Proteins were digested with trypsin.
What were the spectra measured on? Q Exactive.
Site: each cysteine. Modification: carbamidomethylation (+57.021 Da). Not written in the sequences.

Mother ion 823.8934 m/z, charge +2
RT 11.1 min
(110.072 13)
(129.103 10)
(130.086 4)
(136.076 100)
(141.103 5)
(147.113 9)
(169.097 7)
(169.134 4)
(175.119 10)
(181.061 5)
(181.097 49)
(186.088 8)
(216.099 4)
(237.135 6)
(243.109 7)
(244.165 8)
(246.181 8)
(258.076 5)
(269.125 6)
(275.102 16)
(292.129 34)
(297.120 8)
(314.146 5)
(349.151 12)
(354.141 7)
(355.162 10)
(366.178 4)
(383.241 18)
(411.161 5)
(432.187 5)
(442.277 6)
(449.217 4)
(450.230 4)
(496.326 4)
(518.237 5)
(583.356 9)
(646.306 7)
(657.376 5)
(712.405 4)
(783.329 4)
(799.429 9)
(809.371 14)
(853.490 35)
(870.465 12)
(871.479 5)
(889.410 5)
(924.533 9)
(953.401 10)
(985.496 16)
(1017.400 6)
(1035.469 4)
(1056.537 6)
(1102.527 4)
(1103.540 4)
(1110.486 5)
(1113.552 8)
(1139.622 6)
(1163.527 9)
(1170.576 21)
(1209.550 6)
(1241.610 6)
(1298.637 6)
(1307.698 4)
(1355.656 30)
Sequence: YQGGAGGADASESLHVK
Confidence in the match: 0.99
Elemental formula: C69H107N21O26; Precursor error: +1.6 ppm; Backbone bonds with an ion: 15 of 16; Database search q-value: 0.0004; Measured neutral mass: 1645.772 Da; Stretches of unproven order: Y1-Q2
Marked peaks: 110.072 is imm(H), 129.103 is y1-H2O, 130.086 is y1-NH3, 136.076 is imm(Y), 147.113 is y1, 186.088 is int QG, 237.135 is int HV, 243.109 is int QGG, 246.181 is y2, 275.102 is b2-NH3, 292.129 is b2, 314.146 is int QGGA, 349.151 is b3, 383.241 is y3, 496.326 is y4, 583.356 is y5, 712.405 is y6, 799.429 is y7, 870.465 is y8, 985.496 is y9, 1056.537 is y10, 1113.552 is y11, 1170.576 is y12, 1241.610 is y13, 1298.637 is y14, 1355.656 is y15